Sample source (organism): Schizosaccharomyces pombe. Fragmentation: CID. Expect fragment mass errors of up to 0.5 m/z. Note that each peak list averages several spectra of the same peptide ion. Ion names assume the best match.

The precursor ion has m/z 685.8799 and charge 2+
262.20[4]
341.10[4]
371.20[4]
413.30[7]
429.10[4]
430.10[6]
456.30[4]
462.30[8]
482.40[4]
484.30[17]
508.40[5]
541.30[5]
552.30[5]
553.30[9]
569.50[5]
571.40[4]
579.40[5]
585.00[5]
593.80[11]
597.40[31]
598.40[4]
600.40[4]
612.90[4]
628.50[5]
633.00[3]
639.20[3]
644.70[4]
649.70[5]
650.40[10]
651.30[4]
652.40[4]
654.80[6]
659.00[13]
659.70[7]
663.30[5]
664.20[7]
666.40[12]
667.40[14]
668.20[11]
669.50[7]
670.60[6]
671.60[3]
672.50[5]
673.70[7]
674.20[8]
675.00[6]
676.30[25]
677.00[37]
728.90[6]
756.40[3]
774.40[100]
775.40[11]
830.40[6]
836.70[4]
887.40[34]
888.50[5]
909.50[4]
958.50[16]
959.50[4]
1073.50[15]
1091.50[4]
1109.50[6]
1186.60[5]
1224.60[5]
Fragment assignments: 262.20 -> y2, 462.30 -> y4, 774.40 -> y7, 887.40 -> y8, 958.50 -> y9, 1073.50 -> y10, 1186.60 -> y11, 593.80 -> y11++, 413.30 -> b4, 484.30 -> b5, 597.40 -> b6, 909.50 -> b9, 1109.50 -> b11, 1224.60 -> b12, 756.40 -> y7-H2O, 579.40 -> b6-H2O, 666.40 -> b7-H2O, 667.40 -> b7-NH3, 456.30 -> a5, 677.00 -> p-H2O++, 598.40 -> b6 isotope, 775.40 -> y7 isotope, 888.50 -> y8 isotope, 959.50 -> y9 isotope
ID: LALDALSPQSIDK (99%)
Mods: none
Intensity explained: 60%
Backbone bonds with an ion: 8 of 12
From protein: Histidinol-phosphate aminotransferase (his3, P36605)
Species: Schizosaccharomyces pombe
Residues whose order the peaks leave open: L1-A2, S7-Q9, S10-I11